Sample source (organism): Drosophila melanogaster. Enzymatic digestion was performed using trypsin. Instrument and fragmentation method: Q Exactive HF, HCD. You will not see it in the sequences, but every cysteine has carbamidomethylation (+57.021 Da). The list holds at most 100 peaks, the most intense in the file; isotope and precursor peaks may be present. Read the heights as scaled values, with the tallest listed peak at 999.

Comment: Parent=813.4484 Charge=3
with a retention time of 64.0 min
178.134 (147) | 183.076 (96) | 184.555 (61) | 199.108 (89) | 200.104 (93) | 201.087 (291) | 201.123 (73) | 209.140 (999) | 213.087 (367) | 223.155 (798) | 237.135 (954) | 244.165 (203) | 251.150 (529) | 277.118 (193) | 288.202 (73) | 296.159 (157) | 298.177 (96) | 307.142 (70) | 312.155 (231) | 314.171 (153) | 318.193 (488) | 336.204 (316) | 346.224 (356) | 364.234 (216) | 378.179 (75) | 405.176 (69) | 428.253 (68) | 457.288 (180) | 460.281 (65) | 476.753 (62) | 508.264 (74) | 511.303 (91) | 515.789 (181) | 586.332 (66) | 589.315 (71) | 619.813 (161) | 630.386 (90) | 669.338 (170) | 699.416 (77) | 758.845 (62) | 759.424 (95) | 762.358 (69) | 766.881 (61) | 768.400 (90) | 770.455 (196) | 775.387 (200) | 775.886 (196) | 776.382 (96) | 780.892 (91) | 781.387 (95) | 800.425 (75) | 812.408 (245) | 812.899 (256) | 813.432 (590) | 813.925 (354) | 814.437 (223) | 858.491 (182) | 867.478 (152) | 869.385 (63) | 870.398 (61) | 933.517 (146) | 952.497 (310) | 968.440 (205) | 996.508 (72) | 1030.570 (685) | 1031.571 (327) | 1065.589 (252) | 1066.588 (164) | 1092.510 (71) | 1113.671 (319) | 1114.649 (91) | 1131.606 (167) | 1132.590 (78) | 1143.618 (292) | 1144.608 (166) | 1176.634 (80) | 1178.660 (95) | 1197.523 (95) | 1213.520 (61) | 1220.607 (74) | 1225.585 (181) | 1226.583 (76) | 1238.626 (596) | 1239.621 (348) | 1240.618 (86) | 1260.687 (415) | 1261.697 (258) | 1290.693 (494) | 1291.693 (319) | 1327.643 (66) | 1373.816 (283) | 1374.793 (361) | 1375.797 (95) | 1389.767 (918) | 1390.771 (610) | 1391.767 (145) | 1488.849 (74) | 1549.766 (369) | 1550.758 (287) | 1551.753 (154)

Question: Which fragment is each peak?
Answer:
- 457.288: y4
- 586.332: y5 +E
- 699.416: y6 +L
- 770.455: y7 +A
- 933.517: y8 +Y
- 1030.570: y9 +P
- 515.789: y9^2
- 1131.606: y10 +T
- 952.497: b9
- 476.753: b9^2
- 1065.589: b10 +L
- 1178.660: b11 +I
- 1290.693: b12-NH3
- 1031.571: y9 isotope
- 1066.588: b10 isotope
- 1291.693: b12-NH3 isotope

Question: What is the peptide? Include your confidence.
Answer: GLIQAHGFQLIETPYALEGKPR
Probability: 99%
Alternative assignments: nothing close
Further peaks fit a co-eluting peptide: HVVFGEVVEGLDVVK [z=2] - b2 237.135, b3 336.204, y4 460.281, y6 630.386, b6 669.338, y7 759.424, b7 768.400, y8 858.491, b8 867.478, y13 1389.767